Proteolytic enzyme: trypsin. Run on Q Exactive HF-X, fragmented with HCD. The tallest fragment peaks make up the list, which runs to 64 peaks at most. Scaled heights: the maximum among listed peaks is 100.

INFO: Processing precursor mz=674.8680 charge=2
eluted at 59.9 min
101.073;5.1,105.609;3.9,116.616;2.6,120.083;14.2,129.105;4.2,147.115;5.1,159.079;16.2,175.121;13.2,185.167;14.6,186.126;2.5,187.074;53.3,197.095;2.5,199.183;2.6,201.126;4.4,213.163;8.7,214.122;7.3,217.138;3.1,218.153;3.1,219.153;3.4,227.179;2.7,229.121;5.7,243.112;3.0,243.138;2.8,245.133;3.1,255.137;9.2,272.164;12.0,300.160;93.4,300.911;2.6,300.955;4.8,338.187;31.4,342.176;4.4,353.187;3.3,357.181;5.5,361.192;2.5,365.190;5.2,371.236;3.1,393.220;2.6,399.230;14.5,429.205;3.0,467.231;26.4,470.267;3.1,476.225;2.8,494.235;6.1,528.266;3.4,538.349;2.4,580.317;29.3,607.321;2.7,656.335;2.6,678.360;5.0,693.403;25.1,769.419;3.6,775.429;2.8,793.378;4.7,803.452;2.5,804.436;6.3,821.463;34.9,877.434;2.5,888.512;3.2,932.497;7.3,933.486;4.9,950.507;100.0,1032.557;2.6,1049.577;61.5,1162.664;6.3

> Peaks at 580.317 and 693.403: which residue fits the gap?
With a residue mass of 113.084, leucine or isoleucine (L/I) matches the gap of 113.086.

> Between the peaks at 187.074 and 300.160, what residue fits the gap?
It works out to 113.086, which fits leucine or isoleucine (L/I) (residue mass 113.084).

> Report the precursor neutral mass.
Using (m/z − 1.00728) × 2, the mass is 1347.721 Da.

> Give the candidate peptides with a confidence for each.
DALVEQLLEYR
Posterior probability: 99%

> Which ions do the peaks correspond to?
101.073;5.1 immonium Q,105.609;3.9 unassigned,116.616;2.6 unassigned,120.083;14.2 unassigned,129.105;4.2 unassigned,147.115;5.1 unassigned,159.079;16.2 a2,175.121;13.2 y1,185.167;14.6 internal LV-CO,186.126;2.5 unassigned,187.074;53.3 b2,197.095;2.5 unassigned,199.183;2.6 internal LL-CO,201.126;4.4 internal VE-CO,213.163;8.7 internal LV,214.122;7.3 unassigned,217.138;3.1 unassigned,218.153;3.1 unassigned,219.153;3.4 unassigned,227.179;2.7 internal LL,229.121;5.7 internal VE,243.112;3.0 unassigned,243.138;2.8 internal LE,245.133;3.1 unassigned,255.137;9.2 unassigned,272.164;12.0 a3,300.160;93.4 b3,300.911;2.6 unassigned,300.955;4.8 unassigned,338.187;31.4 y2,342.176;4.4 unassigned,353.187;3.3 unassigned,357.181;5.5 internal VEQ,361.192;2.5 unassigned,365.190;5.2 unassigned,371.236;3.1 a4,393.220;2.6 unassigned,399.230;14.5 b4,429.205;3.0 unassigned,467.231;26.4 y3,470.267;3.1 internal LVEQ,476.225;2.8 unassigned,494.235;6.1 unassigned,528.266;3.4 unassigned,538.349;2.4 unassigned,580.317;29.3 y4,607.321;2.7 unassigned,656.335;2.6 b6,678.360;5.0 unassigned,693.403;25.1 y5,769.419;3.6 b7,775.429;2.8 unassigned,793.378;4.7 unassigned,803.452;2.5 y6-H2O,804.436;6.3 y6-NH3,821.463;34.9 y6,877.434;2.5 unassigned,888.512;3.2 unassigned,932.497;7.3 y7-H2O,933.486;4.9 y7-NH3,950.507;100.0 y7,1032.557;2.6 y8-NH3,1049.577;61.5 y8,1162.664;6.3 y9

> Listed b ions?
b2, b3, b4, b6 and b7.

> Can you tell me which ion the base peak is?
m/z 950.507 is y7: the last 7 residues (EQLLEYR), charge 1+.

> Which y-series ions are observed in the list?
y1, y2, y3, y4, y5, y6, y7, y8 and y9.

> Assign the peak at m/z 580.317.
The peak at m/z 580.317 comes from y4, that is, the last 4 residues (LEYR), charge 1+.